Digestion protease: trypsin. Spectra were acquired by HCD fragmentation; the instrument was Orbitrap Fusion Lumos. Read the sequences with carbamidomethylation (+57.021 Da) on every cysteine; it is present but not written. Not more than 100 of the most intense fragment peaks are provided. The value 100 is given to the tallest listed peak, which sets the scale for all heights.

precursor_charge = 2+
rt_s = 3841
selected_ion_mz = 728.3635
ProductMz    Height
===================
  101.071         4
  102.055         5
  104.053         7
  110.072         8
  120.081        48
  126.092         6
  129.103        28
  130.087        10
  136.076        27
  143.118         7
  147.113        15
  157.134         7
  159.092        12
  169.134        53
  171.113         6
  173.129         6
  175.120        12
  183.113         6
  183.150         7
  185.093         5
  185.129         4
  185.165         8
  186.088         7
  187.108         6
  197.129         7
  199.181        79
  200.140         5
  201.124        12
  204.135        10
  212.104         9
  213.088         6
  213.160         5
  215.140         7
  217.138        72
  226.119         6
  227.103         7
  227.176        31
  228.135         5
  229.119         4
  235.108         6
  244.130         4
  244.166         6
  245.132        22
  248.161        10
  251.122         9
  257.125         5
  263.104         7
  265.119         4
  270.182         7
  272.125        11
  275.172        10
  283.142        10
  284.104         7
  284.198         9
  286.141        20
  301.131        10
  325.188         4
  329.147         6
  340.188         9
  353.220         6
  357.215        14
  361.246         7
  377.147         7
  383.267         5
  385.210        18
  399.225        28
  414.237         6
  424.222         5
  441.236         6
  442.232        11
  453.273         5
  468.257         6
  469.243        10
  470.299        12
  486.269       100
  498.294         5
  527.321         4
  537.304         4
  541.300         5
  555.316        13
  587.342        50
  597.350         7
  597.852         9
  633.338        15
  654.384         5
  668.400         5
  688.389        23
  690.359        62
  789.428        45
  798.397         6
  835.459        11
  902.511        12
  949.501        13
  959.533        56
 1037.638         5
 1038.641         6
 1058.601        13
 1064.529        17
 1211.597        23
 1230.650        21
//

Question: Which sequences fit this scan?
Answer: IMFDNFTPELTK
How sure: secure, 99%

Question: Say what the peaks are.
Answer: 147.113 (y1); 248.161 (y2); 361.246 (y3); 587.342 (y5); 688.389 (y6); 835.459 (y7); 949.501 (y8); 1064.529 (y9); 1211.597 (y10); 245.132 (b2); 129.103 (y1-H2O); 130.087 (y1-NH3); 217.138 (a2); 340.188 (internal-PEL); 377.147 (internal-FDN); 441.236 (internal-TPEL); 102.055 (E immonium); 104.053 (M immonium); 120.081 (F immonium)

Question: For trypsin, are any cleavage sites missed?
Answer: None were missed.

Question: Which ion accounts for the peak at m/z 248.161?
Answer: Identity of m/z 248.161: y2 - the last 2 residues (TK), charge 1+.

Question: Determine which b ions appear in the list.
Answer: b2.

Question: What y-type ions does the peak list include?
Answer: y1, y2, y3, y5, y6, y7, y8, y9 and y10.